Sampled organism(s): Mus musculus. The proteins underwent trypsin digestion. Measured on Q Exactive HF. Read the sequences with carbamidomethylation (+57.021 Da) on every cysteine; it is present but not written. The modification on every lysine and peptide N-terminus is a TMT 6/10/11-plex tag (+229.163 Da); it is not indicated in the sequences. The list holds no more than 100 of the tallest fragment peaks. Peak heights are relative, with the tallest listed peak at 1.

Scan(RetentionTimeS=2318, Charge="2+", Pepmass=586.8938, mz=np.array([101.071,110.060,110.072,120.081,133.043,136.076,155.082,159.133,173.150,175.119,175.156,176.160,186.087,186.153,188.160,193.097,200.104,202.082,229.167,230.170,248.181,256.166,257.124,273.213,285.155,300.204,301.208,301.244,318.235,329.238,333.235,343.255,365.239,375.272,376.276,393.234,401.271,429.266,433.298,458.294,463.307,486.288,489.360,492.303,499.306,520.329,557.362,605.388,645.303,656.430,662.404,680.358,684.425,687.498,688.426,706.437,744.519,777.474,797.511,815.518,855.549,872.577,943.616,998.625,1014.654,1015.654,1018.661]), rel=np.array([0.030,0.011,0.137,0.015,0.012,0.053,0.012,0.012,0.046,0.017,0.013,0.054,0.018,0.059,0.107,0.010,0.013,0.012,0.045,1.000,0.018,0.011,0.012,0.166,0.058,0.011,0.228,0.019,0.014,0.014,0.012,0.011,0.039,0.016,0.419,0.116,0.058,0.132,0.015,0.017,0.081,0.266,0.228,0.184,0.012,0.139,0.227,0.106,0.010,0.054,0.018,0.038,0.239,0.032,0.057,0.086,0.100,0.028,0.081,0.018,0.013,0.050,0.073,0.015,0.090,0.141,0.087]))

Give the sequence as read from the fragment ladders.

With a charge of 2+, the precursor at m/z 586.8938 amounts to 1171.773 Da as a neutral molecule.

Start at 19.018 (water plus a proton) and follow the y series from the C-terminus:
y1 376.276: +357.258 = K(+229.16)
y2 489.360: +113.084 = L/I
y4 687.498: +198.138 = possibly V + V
y5 744.519: +57.021 = G
y6 872.577: +128.058 = Q
MH+ minus the last y ion: 300.20 = A with the terminal +229.16

b series (read from the N-terminus; start 1.007, a proton):
b1 301.208: +300.201 = A with the terminal +229.16
b2 429.266: +128.058 = Q
b3 486.288: +57.022 = G
b5 684.425: +198.137 = possibly V + V
b6 797.511: +113.086 = L/I
Final b -> MH+ less water: 357.26 = K(+229.16)

Result: AQG<gap 198.137>LK, incomplete where a mass is shown. Mass does not tell L from I, so L stands for either.

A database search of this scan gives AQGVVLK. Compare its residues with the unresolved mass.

- VV: calculated 198.137, observed 198.137
Peptide mass: 1171.769 Da (calculated).

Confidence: 95%
Marked peaks: 376.276 [y1], 489.360 [y2], 687.498 [y4], 744.519 [y5], 872.577 [y6], 301.208 [b1], 429.266 [b2], 486.288 [b3], 684.425 [b5], 797.511 [b6], 855.549 [y6-NH3], 273.213 [a1], 401.271 [a2], 458.294 [a3], 656.430 [a5], 256.166 [GVV internal], 285.155 [QGV internal], 101.071 [imm Q], 230.170 [tag ion]
Likely also present: YVITATNSCGSK [z=3] - 463.307 [y2], 492.303 [b2], 520.329 [y3], 605.388 [b3], 680.358 [y4], 706.437 [b4], 777.474 [b5]